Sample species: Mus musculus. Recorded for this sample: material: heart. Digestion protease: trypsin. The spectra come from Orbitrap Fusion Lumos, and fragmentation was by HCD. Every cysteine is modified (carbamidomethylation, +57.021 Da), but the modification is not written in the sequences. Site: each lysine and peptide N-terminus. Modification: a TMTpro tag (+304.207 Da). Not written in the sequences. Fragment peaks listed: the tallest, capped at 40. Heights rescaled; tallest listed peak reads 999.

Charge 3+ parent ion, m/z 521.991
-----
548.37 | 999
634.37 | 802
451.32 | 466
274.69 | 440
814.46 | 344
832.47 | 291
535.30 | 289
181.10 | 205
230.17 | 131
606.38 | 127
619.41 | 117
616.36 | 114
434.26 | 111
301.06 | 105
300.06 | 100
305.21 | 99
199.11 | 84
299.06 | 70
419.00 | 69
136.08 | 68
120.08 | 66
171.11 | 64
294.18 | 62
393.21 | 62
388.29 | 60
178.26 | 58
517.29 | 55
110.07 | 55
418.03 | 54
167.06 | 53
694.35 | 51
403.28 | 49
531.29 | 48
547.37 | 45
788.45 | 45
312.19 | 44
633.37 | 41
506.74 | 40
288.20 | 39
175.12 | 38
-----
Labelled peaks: int(PT-CO) = 171.11, int(PT-H2O) = 181.10, int(PT) = 199.11, y2++ = 274.69, int(PTL-H2O) = 294.18, tag ion = 305.21, int(PTL) = 312.19, b1 = 434.26, y1 = 451.32, b2-H2O = 517.29, b2 = 535.30, y2 = 548.37, a3 = 606.38, b3-H2O = 616.36, y3 = 619.41, b3 = 634.37, b5-H2O = 814.46, b5 = 832.47
Likeliest peptide: ETVPTLAPK, confident
Modified residues: only the fixed ones | Theoretical neutral mass: 1562.9529 Da | Cleavages seen: 7 of 8 | Protein match: PEST proteolytic signal-containing nuclear protein (Pcnp, Q6P8I4) | Location: 97-105 | Taxon: Mus musculus | Observed mass: 1562.951 Da